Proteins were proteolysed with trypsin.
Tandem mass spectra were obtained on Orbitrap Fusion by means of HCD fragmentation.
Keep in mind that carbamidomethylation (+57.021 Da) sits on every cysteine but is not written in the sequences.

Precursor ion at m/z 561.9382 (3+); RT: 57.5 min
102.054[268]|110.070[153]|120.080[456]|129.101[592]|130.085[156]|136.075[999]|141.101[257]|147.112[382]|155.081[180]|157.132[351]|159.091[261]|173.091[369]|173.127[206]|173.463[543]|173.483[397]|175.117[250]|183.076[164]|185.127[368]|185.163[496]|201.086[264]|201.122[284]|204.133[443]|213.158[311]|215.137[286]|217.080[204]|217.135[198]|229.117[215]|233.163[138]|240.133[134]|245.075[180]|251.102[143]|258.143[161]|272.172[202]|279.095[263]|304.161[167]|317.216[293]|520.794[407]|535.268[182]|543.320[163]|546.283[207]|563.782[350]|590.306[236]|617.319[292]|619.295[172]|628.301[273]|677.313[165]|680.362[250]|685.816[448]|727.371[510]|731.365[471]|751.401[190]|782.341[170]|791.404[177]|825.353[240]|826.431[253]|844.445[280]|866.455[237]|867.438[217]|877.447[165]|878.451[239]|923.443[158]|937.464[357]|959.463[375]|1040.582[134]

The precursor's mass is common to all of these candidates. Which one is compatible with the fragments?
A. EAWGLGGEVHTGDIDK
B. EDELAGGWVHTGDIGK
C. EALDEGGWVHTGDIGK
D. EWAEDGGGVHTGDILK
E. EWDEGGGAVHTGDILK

Candidate C. The b and y ions that match come to 2 for A, 9 for B, 11 for C, 1 for D and 1 for E.

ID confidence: 99%
What each peak is: 102.05 = a1, 110.07 = immonium H, 129.10 = y1-H2O, 130.09 = y1-NH3, 147.11 = y1, 159.09 = immonium W, 173.09 = a2, 183.08 = b2-H2O, 201.09 = b2, 204.13 = y2, 317.22 = y3, 535.27 = y10^2, 563.78 = y11^2, 590.31 = y6, 619.30 = y12-H2O^2, 628.30 = y12^2, 685.82 = y13^2, 727.37 = y7, 826.43 = y8